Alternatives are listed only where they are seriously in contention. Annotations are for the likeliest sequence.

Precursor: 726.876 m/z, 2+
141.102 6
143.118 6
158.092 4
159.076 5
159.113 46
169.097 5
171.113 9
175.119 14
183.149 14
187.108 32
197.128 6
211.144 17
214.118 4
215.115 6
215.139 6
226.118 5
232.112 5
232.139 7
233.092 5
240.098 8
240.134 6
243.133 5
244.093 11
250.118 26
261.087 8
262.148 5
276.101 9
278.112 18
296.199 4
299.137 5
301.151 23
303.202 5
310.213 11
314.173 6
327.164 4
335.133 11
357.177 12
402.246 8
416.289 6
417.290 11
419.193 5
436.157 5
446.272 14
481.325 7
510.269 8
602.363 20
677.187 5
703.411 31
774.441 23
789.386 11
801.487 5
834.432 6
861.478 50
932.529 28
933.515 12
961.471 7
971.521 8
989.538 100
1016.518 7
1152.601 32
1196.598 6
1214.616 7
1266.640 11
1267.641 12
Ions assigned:
* 175.119 = y1 +R
* 232.139 = y2 +G
* 446.272 = y4 +TL
* 602.363 = y6 +GV
* 703.411 = y7 +T
* 774.441 = y8 +A
* 861.478 = y9 +S
* 989.538 = y11 +GA
* 1152.601 = y12 +Y
* 1266.640 = y13 +N
* 187.108 = b2 +SV
* 301.151 = b3 +N
* 158.092 = y1-NH3
* 215.115 = y2-NH3
* 971.521 = y11-H2O
* 169.097 = b2-H2O
* 159.113 = a2
* 143.118 = int. LG-CO
* 159.076 = int. AS
* 171.113 = int. LG
* 197.128 = int. TL-H2O
* 214.118 = int. VN
* 215.139 = int. TL
* 250.118 = int. NY-CO
* 278.112 = int. NY
* 335.133 = int. NYG
* 1267.641 = y13 13C
Sequence: SVNYGASATGVTLGR, almost certain
PTMs: none; Calculated monoisotopic mass: 1451.7369 Da; Source protein: sphingolipid C(9)-methyltransferase (MMYC01_205964, A0A175W1N5); Location: 293-307; Taxon: Madurella mycetomatis; Measured neutral mass: 1451.737 Da; Specificity: one end was not made by the enzyme; Order not fixed by the main ion series: S1-V2, G5-A6, G10-V11, T12-L13

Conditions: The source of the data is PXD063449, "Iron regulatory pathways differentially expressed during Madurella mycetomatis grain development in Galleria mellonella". The sample is from Madurella mycetomatis. Sample details: strain: MM55; material: mycelia; treatment: iron limitation; time: 7 days; medium: iron-deplete yeast nitrogen base with glucose and glutamine, pH 6.5; extract: SDS lysate, FASP tryptic digest. Proteins were cut into peptides with trypsin. Instrument: Q Exactive, HCD.